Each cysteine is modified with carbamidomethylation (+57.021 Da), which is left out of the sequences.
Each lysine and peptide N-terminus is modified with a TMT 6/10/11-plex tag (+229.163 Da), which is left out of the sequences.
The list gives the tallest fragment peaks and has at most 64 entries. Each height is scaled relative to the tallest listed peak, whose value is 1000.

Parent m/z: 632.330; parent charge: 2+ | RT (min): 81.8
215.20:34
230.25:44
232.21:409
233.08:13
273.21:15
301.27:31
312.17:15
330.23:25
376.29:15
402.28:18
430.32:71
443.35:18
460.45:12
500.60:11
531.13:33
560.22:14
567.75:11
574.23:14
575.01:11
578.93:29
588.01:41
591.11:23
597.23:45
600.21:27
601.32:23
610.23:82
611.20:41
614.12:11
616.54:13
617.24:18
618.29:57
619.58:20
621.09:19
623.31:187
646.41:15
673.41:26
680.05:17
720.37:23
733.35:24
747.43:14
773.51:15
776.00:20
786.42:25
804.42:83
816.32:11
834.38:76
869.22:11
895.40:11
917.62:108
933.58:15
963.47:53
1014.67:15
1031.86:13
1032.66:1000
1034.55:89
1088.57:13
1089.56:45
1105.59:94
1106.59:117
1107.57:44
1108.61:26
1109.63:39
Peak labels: 215.20 y2-NH3, 232.21 y2, 301.27 b1, 330.23 y3-NH3, 430.32 b2, 618.29 b4, 623.31 precursor-H2O 2+, 733.35 y6, 786.42 b5-H2O, 804.42 b5, 834.38 y7, 917.62 b6, 963.47 y8, 1032.66 b7, 1089.56 b8
Candidate: AETSWLDGR (99%)
Modified residues: only the fixed ones; Elemental formula: C52[13C]4H87N14[15N]O18; Theoretical neutral mass: 1262.6458 Da; Share of listed intensity explained: 64%; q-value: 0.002; Protein: Peptidyl-prolyl cis-trans isomerase (PAPYR_2271, A0ABQ8US09); Position in protein: 162-170; Neutral mass: 1262.645 Da; Specificity: one end was not made by the enzyme

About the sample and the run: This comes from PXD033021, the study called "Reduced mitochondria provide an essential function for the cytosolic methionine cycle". The sample material stems from Paratrimastix pyriformis. Proteins were subjected to digestion with trypsin. Fragment spectra were generated by CID and measured on Orbitrap Fusion. The fragment scans are low resolution (about ±0.5 m/z).